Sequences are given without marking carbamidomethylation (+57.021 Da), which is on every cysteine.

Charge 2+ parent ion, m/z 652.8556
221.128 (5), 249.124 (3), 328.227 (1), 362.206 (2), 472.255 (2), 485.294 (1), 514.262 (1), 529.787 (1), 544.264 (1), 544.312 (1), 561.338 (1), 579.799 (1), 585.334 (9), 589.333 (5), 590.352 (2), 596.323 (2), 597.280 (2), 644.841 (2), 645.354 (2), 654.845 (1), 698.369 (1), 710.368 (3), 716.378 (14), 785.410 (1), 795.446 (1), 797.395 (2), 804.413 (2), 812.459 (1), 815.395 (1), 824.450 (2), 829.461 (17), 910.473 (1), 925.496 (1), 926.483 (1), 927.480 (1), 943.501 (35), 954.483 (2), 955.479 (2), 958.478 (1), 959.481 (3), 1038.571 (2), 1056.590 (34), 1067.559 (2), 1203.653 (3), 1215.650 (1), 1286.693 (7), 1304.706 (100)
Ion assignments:
y5	585.334
y6	716.378
y7	829.461
y8	943.501
y8++	472.255
y9	1056.590
y10	1203.653
b2	249.124
b3	362.206
b5	589.333
b8	958.478
b10++	579.799
y6-H2O	698.369
y8-H2O	925.496
y8-NH3	926.483
y9-H2O	1038.571
a2	221.128
a5	561.338
p	1304.706
y8-NH3 M+1	927.480
Proposed peptide: TFINLMTHISK, 99%
PTMs: none
Formula: C59H97N15O16S
Calculated monoisotopic mass: 1303.6958 Da
Precursor mass error: +0.6 ppm
Protein match: V-type proton ATPase subunit H (Atp6v1h, Q8BVE3)
Location: 76-86
Taxon: Mus musculus

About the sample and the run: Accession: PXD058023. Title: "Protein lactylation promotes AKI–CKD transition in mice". The sample is from Mus musculus. Recorded for this sample: material: kidney. Enzyme: trypsin. Instrument for these spectra: timsTOF Pro. The software merged each recognised isotope cluster into one peak at charge 1.